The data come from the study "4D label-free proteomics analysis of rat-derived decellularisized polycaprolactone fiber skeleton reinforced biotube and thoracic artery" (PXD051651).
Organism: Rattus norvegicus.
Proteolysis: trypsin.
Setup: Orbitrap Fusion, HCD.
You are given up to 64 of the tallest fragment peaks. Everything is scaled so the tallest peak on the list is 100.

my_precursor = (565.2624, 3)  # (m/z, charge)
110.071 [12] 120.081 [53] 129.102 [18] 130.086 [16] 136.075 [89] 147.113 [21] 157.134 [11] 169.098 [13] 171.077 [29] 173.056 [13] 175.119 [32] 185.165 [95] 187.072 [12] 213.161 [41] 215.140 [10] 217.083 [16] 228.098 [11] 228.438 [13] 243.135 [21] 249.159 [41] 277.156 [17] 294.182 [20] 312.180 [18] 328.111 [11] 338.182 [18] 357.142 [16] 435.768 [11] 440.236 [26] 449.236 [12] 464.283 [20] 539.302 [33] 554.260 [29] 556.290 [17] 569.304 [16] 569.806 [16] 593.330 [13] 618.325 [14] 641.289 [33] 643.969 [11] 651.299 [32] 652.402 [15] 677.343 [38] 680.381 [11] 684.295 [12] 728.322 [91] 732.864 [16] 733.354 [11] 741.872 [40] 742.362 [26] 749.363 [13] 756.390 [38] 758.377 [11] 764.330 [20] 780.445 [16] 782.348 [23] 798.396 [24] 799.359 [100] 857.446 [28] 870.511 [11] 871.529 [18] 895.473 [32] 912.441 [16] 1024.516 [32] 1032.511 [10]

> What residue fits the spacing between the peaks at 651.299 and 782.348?
That is a gap of 131.049, so it matches methionine (M) (residue mass 131.040).

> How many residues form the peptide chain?
Residue count: 15.

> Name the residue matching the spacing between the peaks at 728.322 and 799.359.
Gap: 71.037 | Match: alanine (A) | Residue mass: 71.037

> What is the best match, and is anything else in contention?
YLATSDMLASSSEYR (confidence 0.99)

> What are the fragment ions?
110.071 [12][?] 120.081 [53][?] 129.102 [18][?] 130.086 [16][?] 136.075 [89][Imm-Y] 147.113 [21][?] 157.134 [11][?] 169.098 [13][?] 171.077 [29][?] 173.056 [13][?] 175.119 [32][y1] 185.165 [95][?] 187.072 [12][?] 213.161 [41][?] 215.140 [10][?] 217.083 [16][?] 228.098 [11][?] 228.438 [13][?] 243.135 [21][?] 249.159 [41][a2] 277.156 [17][b2] 294.182 [20][?] 312.180 [18][?] 328.111 [11][?] 338.182 [18][y2] 357.142 [16][?] 435.768 [11][?] 440.236 [26][?] 449.236 [12][b4] 464.283 [20][?] 539.302 [33][?] 554.260 [29][y4] 556.290 [17][?] 569.304 [16][?] 569.806 [16][?] 593.330 [13][?] 618.325 [14][?] 641.289 [33][y5] 643.969 [11][?] 651.299 [32][b6] 652.402 [15][?] 677.343 [38][?] 680.381 [11][?] 684.295 [12][?] 728.322 [91][y6] 732.864 [16][?] 733.354 [11][?] 741.872 [40][?] 742.362 [26][?] 749.363 [13][?] 756.390 [38][?] 758.377 [11][?] 764.330 [20][b7-H2O] 780.445 [16][?] 782.348 [23][b7] 798.396 [24][?] 799.359 [100][y7] 857.446 [28][?] 870.511 [11][?] 871.529 [18][?] 895.473 [32][?] 912.441 [16][y8] 1024.516 [32][?] 1032.511 [10][?]

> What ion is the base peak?
The ion y7 accounts for m/z 799.359: the last 7 residues (ASSSEYR), charge 1+.